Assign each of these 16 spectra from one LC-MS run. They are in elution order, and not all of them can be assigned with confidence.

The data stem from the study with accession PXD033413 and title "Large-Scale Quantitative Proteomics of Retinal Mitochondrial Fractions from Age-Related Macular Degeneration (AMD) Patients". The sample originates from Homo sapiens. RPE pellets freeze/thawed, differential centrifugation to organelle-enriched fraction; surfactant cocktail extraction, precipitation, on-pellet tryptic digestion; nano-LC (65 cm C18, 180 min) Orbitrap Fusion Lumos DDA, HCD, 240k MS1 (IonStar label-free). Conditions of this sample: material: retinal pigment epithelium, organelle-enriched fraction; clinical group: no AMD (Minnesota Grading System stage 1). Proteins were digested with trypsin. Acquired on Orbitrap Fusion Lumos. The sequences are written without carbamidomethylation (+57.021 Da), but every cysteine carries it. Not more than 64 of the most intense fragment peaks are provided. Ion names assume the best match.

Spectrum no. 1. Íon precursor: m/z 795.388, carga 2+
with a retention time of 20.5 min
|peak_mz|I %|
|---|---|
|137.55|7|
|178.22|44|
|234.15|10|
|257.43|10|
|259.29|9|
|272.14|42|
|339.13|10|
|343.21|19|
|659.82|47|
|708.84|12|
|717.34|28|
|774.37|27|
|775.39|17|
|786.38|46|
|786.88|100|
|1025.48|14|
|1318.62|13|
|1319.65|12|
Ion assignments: y3 (343.21) | y9 (1025.48) | y11^2 (659.82) | y12^2 (717.34) | b2 (272.14) | b11 (1318.62) | precursor-H2O^2 (786.38) | precursor-NH3^2 (786.88)
Top hit: RDHRPPCAQEAPR
Confidence: probable
Elemental formula: C64H104N26O20S
Monoisotopic mass: 1588.7641 Da
Order not shown by the fragments: H3-R4, P5-E10, P12-R13

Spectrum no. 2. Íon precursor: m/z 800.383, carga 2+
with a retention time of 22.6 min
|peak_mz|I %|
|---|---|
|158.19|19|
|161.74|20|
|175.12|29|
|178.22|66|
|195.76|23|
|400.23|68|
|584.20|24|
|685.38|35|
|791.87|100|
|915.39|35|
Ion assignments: y1 (175.12) | y4 (400.23) | y6 (685.38) | b8 (915.39) | precursor-NH3^2 (791.87)
Top hit: KNWGGQEDREPAGR
Confidence: possible

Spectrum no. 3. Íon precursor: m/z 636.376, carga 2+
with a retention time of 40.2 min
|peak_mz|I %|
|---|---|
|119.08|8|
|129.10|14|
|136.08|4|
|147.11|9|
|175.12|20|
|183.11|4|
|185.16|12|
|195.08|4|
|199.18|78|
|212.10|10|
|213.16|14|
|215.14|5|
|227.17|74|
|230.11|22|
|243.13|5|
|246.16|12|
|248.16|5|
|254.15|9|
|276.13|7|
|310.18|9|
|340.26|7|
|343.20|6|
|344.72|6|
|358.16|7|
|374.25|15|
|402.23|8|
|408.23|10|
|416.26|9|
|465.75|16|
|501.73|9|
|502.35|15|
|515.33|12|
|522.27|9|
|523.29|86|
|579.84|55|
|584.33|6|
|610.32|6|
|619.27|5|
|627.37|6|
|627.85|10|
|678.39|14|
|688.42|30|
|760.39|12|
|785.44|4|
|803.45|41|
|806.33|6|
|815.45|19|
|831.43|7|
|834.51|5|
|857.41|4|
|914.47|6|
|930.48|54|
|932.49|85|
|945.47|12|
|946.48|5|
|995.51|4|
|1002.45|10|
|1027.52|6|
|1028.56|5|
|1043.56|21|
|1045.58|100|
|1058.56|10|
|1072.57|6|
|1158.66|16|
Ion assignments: y1 (175.12) | y2 (246.16) | y3 (374.25) | y4 (502.35) | y5 (688.42) | y5^2 (344.72) | y6 (803.45) | y6^2 (402.23) | y7 (932.49) | y8 (1045.58) | y8^2 (523.29) | y9 (1158.66) | y9^2 (579.84) | b2 (227.17) | b3 (340.26) | b5 (584.33) | y6-H2O (785.44) | y8-NH3 (1028.56) | a2 (199.18) | precursor-H2O^2 (627.37) | int. IE-CO (215.14) | int. IE (243.13) | int. IED (358.16)
Top hit: ILIEDWKKAR
Confidence: confident
Elemental formula: C59H98N16O15
Monoisotopic mass: 1270.7398 Da
Order not shown by the fragments: none

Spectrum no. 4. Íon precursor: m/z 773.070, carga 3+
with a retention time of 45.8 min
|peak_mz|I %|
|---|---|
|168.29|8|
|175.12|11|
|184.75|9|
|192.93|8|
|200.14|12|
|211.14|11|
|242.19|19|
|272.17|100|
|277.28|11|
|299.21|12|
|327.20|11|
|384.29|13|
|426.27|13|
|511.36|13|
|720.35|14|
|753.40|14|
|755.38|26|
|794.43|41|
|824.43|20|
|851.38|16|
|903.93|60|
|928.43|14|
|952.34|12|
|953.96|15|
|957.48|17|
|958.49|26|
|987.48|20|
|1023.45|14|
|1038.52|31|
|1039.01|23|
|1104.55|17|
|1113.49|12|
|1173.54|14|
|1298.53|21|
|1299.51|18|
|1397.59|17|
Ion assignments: y7 (851.38) | y9 (1023.45) | y11 (1298.53) | y12 (1397.59) | y16^2 (903.93) | y19^2 (1038.52) | b2 (242.19) | b3 (299.21) | b5 (511.36)
Top hit: LKGIVPLAKVDCTANTNTCNK
Confidence: probable
Elemental formula: C97H169N29O32S2
Monoisotopic mass: 2316.1930 Da
Order not shown by the fragments: L1-K2, I4-V5, P6-K9, D11-C12, T13-A14, N15-K21

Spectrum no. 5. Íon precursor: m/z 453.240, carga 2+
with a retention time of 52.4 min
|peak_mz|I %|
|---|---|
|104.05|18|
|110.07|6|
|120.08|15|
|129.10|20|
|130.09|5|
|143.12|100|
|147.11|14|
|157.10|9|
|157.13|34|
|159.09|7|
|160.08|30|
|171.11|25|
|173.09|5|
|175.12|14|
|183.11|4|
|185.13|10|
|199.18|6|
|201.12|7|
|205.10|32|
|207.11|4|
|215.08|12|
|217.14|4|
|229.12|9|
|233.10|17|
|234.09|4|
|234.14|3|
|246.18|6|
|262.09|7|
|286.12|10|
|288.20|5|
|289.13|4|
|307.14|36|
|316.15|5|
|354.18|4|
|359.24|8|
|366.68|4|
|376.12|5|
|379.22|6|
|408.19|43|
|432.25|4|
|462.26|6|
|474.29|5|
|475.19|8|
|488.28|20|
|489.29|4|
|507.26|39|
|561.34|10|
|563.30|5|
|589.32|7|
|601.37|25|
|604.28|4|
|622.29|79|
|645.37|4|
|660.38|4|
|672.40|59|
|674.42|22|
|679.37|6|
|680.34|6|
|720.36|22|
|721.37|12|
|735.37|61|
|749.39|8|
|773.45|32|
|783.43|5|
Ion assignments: y1 (147.11) | y2 (307.14) | y3 (408.19) | y4 (507.26) | y5 (622.29) | y6 (735.37) | b2 (171.11) | y1-H2O (129.10) | y1-NH3 (130.09) | y2-H2O (289.13) | y5-H2O (604.28) | a2 (143.12) | int. VT-H2O (183.11) | int. VT (201.12) | int. LD (229.12) | int. TC-CO (234.09) | int. TC (262.09) | int. DVT (316.15)
Top hit: GLLDVTCK
Confidence: confident
Elemental formula: C38H68N10O13S
Monoisotopic mass: 904.4688 Da
Order not shown by the fragments: G1-L2
Likely co-fragmented peptide: MTALELAR [z=2] - y1 (175.12) | b2 (233.10) | y3 (359.24) | y4 (488.28) | y5 (601.37) | y6 (672.40) | y7 (773.45)

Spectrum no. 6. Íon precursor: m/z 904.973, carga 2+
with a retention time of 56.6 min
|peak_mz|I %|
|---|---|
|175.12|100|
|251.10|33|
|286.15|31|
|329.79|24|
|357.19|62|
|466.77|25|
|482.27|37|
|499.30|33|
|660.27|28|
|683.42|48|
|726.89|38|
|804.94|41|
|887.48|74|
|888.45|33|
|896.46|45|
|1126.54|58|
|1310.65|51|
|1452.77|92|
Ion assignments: y1 (175.12) | y4 (499.30) | y6 (683.42) | y13 (1452.77) | y13^2 (726.89) | y14^2 (804.94) | b3 (357.19) | b10 (1126.54) | b12 (1310.65) | y2-NH3 (286.15) | y4-NH3 (482.27) | precursor-NH3^2 (896.46)
Top hit: AERPGLQNMELAPVQR
Confidence: probable
Elemental formula: C76H129N25O24S
Monoisotopic mass: 1807.9363 Da
Order not shown by the fragments: A1-E2, P4-E10, L11-A12, P13-Q15

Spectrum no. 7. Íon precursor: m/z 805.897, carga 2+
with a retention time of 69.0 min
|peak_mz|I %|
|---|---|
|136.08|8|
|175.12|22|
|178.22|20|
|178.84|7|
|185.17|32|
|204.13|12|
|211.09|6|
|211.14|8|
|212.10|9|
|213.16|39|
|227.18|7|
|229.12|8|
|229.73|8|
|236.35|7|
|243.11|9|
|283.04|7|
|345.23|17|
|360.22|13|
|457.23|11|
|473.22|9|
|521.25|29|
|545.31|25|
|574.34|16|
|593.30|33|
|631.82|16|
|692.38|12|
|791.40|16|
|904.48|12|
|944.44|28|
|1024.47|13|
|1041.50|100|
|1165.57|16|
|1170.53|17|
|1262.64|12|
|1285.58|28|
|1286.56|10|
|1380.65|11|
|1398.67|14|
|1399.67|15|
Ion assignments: y1 (175.12) | y3 (345.23) | y8 (944.44) | y9 (1041.50) | y9^2 (521.25) | y10 (1170.53) | y11 (1285.58) | y12 (1398.67) | b2 (213.16) | y9-NH3 (1024.47) | y12-H2O (1380.65) | a2 (185.17) | int. LL (227.18) | int. LD (229.12) | y12+i (1399.67)
Top hit: VLLDEPPEEEDGLR
Confidence: probable
Elemental formula: C69H111N17O27
Monoisotopic mass: 1609.7835 Da
Order not shown by the fragments: V1-L2, P7-D11, G12-L13

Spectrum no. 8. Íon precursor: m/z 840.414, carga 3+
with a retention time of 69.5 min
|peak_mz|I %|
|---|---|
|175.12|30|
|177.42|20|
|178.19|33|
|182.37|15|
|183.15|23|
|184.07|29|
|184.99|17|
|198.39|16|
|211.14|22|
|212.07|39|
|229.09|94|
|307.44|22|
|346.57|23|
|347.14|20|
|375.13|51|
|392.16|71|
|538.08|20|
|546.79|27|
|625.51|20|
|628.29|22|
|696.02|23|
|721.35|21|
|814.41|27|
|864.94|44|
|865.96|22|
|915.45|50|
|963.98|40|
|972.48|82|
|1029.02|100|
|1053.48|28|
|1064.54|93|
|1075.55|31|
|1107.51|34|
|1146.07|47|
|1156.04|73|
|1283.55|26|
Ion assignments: y1 (175.12) | y8^2 (546.79) | y13^2 (814.41) | y14^2 (864.94) | y15^2 (915.45) | y16^2 (972.48) | y17^2 (1029.02) | y18^2 (1064.54) | y19^2 (1146.07) | b2 (229.09) | b3 (392.16) | y8-NH3 (1075.55) | y16-NH3^2 (963.98) | b2-NH3 (212.07) | b3-NH3 (375.13) | int. PI-CO (183.15) | int. PI (211.14)
Top hit: NNYALNTTATYAEPYRPIQYR
Confidence: probable
Elemental formula: C113H167N31O35
Monoisotopic mass: 2518.2241 Da
Order not shown by the fragments: A9-E13, P14-Y20

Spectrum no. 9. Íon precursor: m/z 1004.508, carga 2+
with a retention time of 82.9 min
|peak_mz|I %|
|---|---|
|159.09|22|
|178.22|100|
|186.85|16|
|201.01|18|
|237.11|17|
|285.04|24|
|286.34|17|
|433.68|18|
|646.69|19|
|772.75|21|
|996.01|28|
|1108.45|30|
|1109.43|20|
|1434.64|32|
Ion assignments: b10 (1108.45) | b13 (1434.64) | precursor-NH3^2 (996.01) | imm. W (159.09)
Top hit: EYTAGREADDIVNWLKK
Confidence: possible

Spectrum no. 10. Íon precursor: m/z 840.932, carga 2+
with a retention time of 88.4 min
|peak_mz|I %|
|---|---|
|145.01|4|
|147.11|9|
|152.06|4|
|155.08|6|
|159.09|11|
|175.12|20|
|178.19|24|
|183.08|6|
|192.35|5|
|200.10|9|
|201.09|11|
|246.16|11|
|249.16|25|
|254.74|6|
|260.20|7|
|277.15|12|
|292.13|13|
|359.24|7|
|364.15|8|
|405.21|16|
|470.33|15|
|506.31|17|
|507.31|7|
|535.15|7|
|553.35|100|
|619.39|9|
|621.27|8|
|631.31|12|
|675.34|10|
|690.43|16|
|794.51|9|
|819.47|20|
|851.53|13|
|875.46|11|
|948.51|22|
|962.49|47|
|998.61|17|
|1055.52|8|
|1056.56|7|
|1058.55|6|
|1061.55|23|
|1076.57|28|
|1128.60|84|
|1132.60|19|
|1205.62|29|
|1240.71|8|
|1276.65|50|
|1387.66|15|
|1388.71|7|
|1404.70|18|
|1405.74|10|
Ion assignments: y1 (175.12) | y2 (246.16) | y3 (359.24) | y4 (506.31) | y5 (619.39) | y6 (690.43) | y7 (819.47) | y8 (948.51) | y9 (1076.57) | y10 (1205.62) | y11 (1276.65) | y12 (1404.70) | b2 (277.15) | b3 (405.21) | y9-H2O (1058.55) | a2 (249.16)
Top hit: LYQAEQEEALFIAR
Confidence: confident
Elemental formula: C76H117N19O24
Monoisotopic mass: 1679.8519 Da
Order not shown by the fragments: L1-Y2

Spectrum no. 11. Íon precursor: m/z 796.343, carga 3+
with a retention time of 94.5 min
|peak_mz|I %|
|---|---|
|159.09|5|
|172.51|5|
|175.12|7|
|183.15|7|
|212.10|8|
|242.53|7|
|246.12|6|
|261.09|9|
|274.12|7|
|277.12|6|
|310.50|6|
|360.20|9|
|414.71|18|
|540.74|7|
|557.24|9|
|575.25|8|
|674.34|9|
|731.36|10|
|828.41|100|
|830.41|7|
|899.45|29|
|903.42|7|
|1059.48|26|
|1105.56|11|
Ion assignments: y1 (175.12) | y3 (360.20) | y5 (674.34) | y6 (731.36) | y7 (828.41) | y7^2 (414.71) | y8 (899.45) | y9 (1059.48) | b5 (575.25) | b5-H2O (557.24) | int. PN (212.10) | int. CL (274.12) | int. FE (277.12) | imm. W (159.09)
Top hit: ESPNFESYTCLCAPGWQGQR
Confidence: probable
Elemental formula: C102H147N29O34S2
Monoisotopic mass: 2386.0107 Da
Order not shown by the fragments: E1-F5, E6-L11, W16-Q17, G18-Q19

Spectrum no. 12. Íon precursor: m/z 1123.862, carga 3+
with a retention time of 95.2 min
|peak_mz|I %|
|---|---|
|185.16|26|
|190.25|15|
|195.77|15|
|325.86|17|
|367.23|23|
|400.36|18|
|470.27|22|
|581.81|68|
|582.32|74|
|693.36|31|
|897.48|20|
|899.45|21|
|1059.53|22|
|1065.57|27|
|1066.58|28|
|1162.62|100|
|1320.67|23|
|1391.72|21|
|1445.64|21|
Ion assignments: y4 (470.27) | y9 (897.48) | y11 (1065.57) | y12 (1162.62) | y12^2 (581.81) | y14 (1320.67) | y15 (1391.72) | a2 (185.16) | y12^2+i (582.32) | y11+i (1066.58)
Top hit: LVGEEEAGFGECDKFFYAGTPPAGLAADSHVK
Confidence: possible

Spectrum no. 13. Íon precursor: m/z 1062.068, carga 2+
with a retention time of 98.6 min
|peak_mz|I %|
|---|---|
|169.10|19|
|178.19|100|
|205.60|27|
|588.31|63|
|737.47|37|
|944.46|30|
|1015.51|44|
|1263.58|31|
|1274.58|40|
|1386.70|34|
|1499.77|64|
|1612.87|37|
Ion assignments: y5 (588.31) | y9 (1015.51) | y12 (1386.70) | y13 (1499.77) | y14 (1612.87) | b2 (169.10) | b7 (737.47)
Top hit: PAVDKLLLEEALQDSPQTR
Confidence: probable
Elemental formula: C92H155N25O32
Monoisotopic mass: 2122.1270 Da
Order not shown by the fragments: P1-A2, V3-K5, L8-E10, A11-D14, S15-R19

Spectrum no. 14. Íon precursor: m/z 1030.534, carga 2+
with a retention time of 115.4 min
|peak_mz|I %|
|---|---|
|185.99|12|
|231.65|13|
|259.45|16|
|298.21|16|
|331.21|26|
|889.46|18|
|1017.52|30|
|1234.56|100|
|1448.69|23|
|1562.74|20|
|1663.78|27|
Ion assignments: y3 (331.21) | y9 (889.46) | y11 (1017.52) | y13 (1234.56) | y15 (1448.69) | y16 (1562.74) | y17 (1663.78) | b3 (298.21)
Top hit: ALLVTNTLGCGALMAAGDGVR
Confidence: probable
Elemental formula: C86H150N26O28S2
Monoisotopic mass: 2059.0554 Da
Order not shown by the fragments: A1-L3, T7-L8, G9-C10, G11-A12, L13-D18, G19-R21

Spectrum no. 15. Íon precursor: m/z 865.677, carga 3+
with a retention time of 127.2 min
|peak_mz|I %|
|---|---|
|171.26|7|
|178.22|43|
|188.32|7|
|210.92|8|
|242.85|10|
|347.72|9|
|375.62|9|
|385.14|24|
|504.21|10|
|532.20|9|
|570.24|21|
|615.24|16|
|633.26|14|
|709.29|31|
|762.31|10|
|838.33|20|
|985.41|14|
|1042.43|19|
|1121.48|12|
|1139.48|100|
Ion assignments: y6 (709.29) | y7 (838.33) | y8 (985.41) | y9 (1042.43) | y10 (1139.48) | y10^2 (570.24) | b4 (385.14) | b5 (532.20) | b6 (633.26) | y10-H2O (1121.48) | b6-H2O (615.24) | b7-H2O (762.31) | a5 (504.21)
Top hit: (pyro)-QTGDFTFECNCLPGFEGSTCER
Confidence: probable
Elemental formula: C108H155N29O40S3
Monoisotopic mass: 2594.0148 Da
Order not shown by the fragments: Q1-D4, F7-L12, G17-R22

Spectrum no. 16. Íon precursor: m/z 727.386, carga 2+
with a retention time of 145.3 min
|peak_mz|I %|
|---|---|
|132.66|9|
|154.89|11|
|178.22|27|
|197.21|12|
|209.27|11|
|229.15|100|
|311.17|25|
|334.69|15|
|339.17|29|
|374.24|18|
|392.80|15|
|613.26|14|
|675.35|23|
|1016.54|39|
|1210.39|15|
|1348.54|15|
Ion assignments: y4 (374.24) | y6 (675.35) | y9 (1016.54) | b4 (339.17) | a4 (311.17)
Top hit: (pyro)-QGGLVDLLWDGGLK
Confidence: probable
Elemental formula: C67H104N16O20
Monoisotopic mass: 1452.7613 Da
Order not shown by the fragments: Q1-L4, D6-L8, W9-D10, G11-K14